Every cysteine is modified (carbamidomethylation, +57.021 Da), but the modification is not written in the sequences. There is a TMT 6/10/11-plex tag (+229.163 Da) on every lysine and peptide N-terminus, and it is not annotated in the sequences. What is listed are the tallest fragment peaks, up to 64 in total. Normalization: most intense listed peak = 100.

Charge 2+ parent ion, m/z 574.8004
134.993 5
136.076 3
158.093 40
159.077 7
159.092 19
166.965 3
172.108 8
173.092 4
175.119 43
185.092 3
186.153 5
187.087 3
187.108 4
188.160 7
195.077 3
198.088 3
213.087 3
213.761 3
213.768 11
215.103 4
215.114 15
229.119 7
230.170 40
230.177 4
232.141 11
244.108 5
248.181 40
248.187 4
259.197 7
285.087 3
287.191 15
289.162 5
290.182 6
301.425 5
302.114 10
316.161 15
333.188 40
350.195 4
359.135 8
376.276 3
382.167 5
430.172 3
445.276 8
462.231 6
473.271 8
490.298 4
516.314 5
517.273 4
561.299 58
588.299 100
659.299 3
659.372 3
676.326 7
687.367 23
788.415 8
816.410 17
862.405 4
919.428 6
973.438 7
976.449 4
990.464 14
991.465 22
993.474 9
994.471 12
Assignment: GWDVETGR, 99%
Modified residues: only the fixed ones; Molecular formula: C47[13C]4H78N13[15N]O16; Calculated monoisotopic mass: 1147.5825 Da; Share of listed intensity explained: 68%; Bonds covered: 7 of 7; Residues whose order the peaks leave open: none
Assignments:
- 175.119: y1+ +R
- 232.141: y2+ +G
- 333.188: y3+ +T
- 462.231: y4+ +E
- 561.299: y5+ +V
- 676.326: y6+ +D
- 862.405: y7+ +W
- 287.191: b1+ +G
- 473.271: b2+ +W
- 588.299: b3+ +D
- 687.367: b4+ +V
- 816.410: b5+ +E
- 158.093: y1-NH3+
- 215.114: y2-NH3+
- 316.161: y3-NH3+
- 659.299: y6-NH3+
- 259.197: a1+
- 445.276: a2+
- 659.372: a4+
- 788.415: a5+
- 159.077: internal TG
- 187.108: internal DV-CO
- 215.103: internal DV
- 229.119: internal VE
- 302.114: internal WD
- 159.092: immonium W
- 230.170: cleaved tag

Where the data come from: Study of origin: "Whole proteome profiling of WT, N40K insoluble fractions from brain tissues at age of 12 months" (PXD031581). Material from Mus musculus was analysed. Recorded for this sample: run type: fraction series; material: hippocampus; time: 12 months of age; extract: RIPA-insoluble fraction (8 M urea, 2% SDS); tmt mix: wild type and N40K transgenic; fraction: 34. The protease used was trypsin. Tandem mass spectra were obtained on Q Exactive HF by means of HCD fragmentation.